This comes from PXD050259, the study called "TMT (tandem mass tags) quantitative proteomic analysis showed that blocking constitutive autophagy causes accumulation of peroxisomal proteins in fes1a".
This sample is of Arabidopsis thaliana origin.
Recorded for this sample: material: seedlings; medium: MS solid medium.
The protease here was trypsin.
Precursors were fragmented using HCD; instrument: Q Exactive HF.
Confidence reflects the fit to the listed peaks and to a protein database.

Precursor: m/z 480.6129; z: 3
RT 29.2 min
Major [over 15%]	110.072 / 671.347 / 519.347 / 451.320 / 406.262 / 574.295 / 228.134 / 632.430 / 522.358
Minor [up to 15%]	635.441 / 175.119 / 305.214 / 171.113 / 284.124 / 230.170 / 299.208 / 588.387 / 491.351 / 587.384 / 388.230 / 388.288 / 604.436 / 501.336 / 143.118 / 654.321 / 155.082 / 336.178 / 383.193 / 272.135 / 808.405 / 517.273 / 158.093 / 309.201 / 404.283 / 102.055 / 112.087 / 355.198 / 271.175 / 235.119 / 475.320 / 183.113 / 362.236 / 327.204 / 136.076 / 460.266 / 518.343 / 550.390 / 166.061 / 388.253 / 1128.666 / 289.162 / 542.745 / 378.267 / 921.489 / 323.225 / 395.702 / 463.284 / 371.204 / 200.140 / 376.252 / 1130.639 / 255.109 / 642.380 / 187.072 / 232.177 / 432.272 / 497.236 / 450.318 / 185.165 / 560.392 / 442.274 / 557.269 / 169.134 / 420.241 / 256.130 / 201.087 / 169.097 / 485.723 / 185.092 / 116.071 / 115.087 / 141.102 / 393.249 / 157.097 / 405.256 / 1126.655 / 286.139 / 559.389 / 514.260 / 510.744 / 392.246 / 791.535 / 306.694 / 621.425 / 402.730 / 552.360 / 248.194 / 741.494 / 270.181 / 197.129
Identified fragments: {"175.119": "y1", "289.162": "y2", "388.230": "y3", "517.273": "y4", "574.295": "y5", "671.347": "y6", "336.178": "y6 2+", "808.405": "y7", "921.489": "y8", "406.262": "b1", "519.347": "b2", "632.430": "b3", "158.093": "y1-NH3", "272.135": "y2-NH3", "371.204": "y3-NH3", "557.269": "y5-NH3", "654.321": "y6-NH3", "395.702": "y7-H2O 2+", "501.336": "b2-H2O", "378.267": "a1", "491.351": "a2", "604.436": "a3", "155.082": "int(PG)", "187.072": "int(GE)", "235.119": "int(HP)", "284.124": "int(PGE)", "286.139": "int(GEV)", "383.193": "int(PGEV)", "497.236": "int(PGEVN)", "102.055": "E immonium", "110.072": "H immonium", "112.087": "R-NH3 immonium", "305.214": "whole tag"}
Interpretation: [TMTpro]-TIIHPGEVNR (almost certain, 99%)
Modified residues: a TMTpro tag on the N-terminus
Elemental formula: C57[13C]7H107N17[15N]2O18
Mass error: -3.4 ppm
Cleavages seen: 9 of 9
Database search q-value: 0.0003
Observed mass: 1438.817 Da
Order not fixed by the main ion series: none